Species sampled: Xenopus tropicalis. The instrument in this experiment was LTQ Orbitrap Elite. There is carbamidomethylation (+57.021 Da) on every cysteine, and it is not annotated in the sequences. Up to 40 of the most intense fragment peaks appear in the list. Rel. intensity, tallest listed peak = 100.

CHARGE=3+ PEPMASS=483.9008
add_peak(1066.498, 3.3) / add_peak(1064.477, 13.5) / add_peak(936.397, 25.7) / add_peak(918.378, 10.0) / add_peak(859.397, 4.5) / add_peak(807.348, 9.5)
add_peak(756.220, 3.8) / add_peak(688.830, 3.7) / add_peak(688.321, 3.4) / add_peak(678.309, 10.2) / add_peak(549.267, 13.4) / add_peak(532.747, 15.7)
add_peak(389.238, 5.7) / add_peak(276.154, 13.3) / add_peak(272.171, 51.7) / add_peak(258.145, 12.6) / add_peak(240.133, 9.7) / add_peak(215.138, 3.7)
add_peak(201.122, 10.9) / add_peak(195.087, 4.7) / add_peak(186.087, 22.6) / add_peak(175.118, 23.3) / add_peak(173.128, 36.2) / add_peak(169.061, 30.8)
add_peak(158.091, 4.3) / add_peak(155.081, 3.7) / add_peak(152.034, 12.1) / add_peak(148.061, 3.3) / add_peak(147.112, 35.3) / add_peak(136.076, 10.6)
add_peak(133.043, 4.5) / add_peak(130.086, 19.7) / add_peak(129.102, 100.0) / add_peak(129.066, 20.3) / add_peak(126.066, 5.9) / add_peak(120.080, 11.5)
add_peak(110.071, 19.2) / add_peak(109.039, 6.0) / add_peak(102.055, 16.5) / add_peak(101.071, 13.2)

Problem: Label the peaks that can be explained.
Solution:
101.07  immonium Q
102.06  immonium E
129.10  y1-H2O
130.09  y1-NH3
133.04  immonium C(cam)
147.11  y1
158.09  a2
169.06  b2-NH3
186.09  b2
258.15  y2-H2O
276.15  y2
389.24  y3
532.75  y8 2+
549.27  y4
678.31  y5
688.32  y11-NH3 2+
688.83  y11-NH3 2+ 13C
807.35  y6
918.38  y7-H2O
936.40  y7

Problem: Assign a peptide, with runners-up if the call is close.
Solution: GQTVKEEECIEK (confidence 0.99)